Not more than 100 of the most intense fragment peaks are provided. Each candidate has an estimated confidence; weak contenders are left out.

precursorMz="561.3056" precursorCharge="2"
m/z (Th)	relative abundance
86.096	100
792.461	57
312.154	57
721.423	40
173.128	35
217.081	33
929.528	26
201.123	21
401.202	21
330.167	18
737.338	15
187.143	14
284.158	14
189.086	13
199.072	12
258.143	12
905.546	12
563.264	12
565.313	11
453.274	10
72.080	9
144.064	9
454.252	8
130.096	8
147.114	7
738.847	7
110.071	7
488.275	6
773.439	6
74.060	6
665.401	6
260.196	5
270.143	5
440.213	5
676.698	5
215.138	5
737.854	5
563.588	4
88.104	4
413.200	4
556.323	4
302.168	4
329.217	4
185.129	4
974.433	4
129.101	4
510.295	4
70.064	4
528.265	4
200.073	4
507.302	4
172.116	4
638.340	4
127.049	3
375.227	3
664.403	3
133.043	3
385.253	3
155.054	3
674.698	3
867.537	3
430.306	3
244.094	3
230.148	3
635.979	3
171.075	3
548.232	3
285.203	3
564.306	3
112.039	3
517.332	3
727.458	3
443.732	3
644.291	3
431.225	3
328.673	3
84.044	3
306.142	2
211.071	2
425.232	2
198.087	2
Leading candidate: DTIAGFSGILK, highly likely
Modifications: none | Elemental formula: C51H84N12O16 | Explained intensity: 57% | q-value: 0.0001 | Neutral mass: 1120.597 Da
Marked peaks: 147.114 (y1); 260.196 (y2); 430.306 (y4); 517.332 (y5); 664.403 (y6); 721.423 (y7); 792.461 (y8); 905.546 (y9); 453.274 (y9++); 217.081 (b2); 330.167 (b3); 401.202 (b4); 129.101 (y1-H2O); 199.072 (b2-H2O); 312.154 (b3-H2O); 440.213 (b5-H2O); 189.086 (a2); 302.168 (a3); 185.129 (internal-IA); 187.143 (internal-TI-CO); 215.138 (internal-TI); 258.143 (internal-SGI); 74.060 (Imm-T); 86.096 (Imm-L/I)

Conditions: Species of origin: Pseudomonas taiwanensis. Sample conditions: strain: VLB120; material: cells. The proteins underwent trypsin digestion. The peptides were measured on 6550 iFunnel Q-TOF LC/MS.